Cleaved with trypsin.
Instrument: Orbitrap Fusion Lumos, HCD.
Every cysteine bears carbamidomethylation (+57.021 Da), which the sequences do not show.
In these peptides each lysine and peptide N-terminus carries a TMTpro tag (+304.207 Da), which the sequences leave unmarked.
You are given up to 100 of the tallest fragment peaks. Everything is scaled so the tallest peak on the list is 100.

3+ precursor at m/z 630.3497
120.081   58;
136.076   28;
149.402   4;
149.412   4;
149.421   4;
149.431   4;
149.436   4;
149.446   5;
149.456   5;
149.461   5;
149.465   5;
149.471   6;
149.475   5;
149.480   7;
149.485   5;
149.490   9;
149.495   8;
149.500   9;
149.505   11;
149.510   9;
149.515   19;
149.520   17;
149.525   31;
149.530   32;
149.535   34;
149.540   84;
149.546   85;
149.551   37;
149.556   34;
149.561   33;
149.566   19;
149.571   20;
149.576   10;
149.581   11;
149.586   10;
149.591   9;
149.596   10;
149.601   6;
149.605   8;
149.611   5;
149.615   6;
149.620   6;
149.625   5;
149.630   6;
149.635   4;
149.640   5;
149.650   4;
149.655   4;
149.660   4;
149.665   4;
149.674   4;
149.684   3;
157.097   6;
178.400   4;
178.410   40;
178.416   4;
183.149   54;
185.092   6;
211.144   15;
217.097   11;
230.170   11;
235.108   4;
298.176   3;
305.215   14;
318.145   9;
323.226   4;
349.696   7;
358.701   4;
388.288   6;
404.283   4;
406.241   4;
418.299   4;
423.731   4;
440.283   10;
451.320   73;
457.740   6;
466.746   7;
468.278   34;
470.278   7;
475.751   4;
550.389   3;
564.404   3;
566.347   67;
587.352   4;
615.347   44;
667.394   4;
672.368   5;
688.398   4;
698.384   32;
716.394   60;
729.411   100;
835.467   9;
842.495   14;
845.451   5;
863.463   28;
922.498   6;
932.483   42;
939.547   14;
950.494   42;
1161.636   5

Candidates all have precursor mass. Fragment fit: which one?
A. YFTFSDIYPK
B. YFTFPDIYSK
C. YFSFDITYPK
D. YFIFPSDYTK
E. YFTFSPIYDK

E
The matched b and y ions number 8 for A, 5 for B, 3 for C, 3 for D and 11 for E.

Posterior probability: 0.99
Peaks accounted for: Imm-F = 120.081; Imm-Y = 136.076; int SP-28 = 157.097; int PI-28 = 183.149; int SP = 185.092; int PI = 211.144; int FS-18 = 217.097; int FS = 235.108; int SPI = 298.176; tag ion = 305.215; a1 = 440.283; y1 = 451.320; b1 = 468.278; y5^2 = 470.278; y2 = 566.347; a2 = 587.352; b2 = 615.347; a3 = 688.398; b3-18 = 698.384; b3 = 716.394; y3 = 729.411; a4 = 835.467; y4 = 842.495; b4-18 = 845.451; b4 = 863.463; a5 = 922.498; b5-18 = 932.483; y5 = 939.547; b5 = 950.494